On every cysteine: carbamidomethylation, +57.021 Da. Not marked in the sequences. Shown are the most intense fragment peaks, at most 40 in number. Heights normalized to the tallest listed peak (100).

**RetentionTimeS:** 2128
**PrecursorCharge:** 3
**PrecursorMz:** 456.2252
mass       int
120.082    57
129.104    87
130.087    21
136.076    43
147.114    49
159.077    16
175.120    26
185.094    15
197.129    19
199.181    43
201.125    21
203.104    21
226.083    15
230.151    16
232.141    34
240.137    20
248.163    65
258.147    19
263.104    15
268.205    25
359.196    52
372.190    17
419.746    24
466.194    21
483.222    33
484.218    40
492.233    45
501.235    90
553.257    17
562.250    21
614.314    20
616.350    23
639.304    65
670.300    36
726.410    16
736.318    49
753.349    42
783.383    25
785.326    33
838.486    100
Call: KENELNFDETK, 0.99
Elemental formula: C58H91N15O23
Explained intensity: 55%
Backbone bonds with an ion: 8 of 10
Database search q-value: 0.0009
Observed mass: 1365.654 Da
Order not shown by the fragments: K1-E2, D8-E9
Annotation: 147.114: y1 | 248.163: y2 | 492.233: y4 | 639.304: y5 | 753.349: y6 | 258.147: b2 | 372.190: b3 | 501.235: b4 | 614.314: b5 | 129.104: y1-18 | 130.087: y1-17 | 359.196: y3-18 | 736.318: y6-17 | 240.137: b2-18 | 483.222: b4-18 | 230.151: a2 | 263.104: int. FD | 120.082: immonium F

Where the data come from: Cleaved with trypsin. MS2 spectra: HCD, acquired on Orbitrap Fusion Lumos.